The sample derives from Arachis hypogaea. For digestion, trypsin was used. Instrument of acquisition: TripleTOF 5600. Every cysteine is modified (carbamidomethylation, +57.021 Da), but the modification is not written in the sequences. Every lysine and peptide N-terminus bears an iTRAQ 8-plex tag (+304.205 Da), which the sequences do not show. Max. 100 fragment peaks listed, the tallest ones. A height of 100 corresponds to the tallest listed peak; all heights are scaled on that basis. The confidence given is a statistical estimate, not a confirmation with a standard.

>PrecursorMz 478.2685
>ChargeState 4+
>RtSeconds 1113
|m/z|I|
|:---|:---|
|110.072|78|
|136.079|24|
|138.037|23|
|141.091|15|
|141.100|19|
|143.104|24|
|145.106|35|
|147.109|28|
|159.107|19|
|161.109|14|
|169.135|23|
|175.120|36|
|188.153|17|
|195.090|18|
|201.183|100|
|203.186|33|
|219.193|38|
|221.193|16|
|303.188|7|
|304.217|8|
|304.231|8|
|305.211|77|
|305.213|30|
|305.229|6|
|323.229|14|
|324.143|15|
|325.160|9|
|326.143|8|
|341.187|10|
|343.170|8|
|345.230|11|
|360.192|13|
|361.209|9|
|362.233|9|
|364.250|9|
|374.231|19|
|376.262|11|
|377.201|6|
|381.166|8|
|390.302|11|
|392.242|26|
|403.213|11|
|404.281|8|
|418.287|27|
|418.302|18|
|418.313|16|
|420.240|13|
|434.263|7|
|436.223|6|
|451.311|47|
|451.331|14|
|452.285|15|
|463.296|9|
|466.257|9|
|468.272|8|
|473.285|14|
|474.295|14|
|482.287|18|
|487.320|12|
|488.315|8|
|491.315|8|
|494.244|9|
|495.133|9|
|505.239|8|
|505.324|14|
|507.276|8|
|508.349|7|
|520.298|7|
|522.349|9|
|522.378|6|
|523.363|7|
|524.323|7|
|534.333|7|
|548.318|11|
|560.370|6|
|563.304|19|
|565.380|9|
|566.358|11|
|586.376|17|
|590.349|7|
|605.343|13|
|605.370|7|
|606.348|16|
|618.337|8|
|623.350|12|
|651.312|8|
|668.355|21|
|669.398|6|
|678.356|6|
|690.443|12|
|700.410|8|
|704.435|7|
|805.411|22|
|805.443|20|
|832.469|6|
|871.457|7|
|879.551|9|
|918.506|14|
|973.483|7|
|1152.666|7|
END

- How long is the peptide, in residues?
  The peptide has 14 residues.

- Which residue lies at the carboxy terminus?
  R (arginine).

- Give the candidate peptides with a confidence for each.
  LSTEGTVIHWHGIR
Confidence in the match: very strong, 99%

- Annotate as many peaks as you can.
  175.120 = y1 | 345.230 = y3 | 482.287 = y4 | 668.355 = y5 | 805.411 = y6 | 403.213 = y6++ | 918.506 = y7 | 418.302 = b1 | 505.324 = b2 | 487.320 = b2-H2O | 390.302 = a1 | 110.072 = immonium H | 305.213 = cleaved tag

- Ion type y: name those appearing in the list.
  y1, y3, y4, y5, y6 and y7.

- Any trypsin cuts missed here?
  No, none.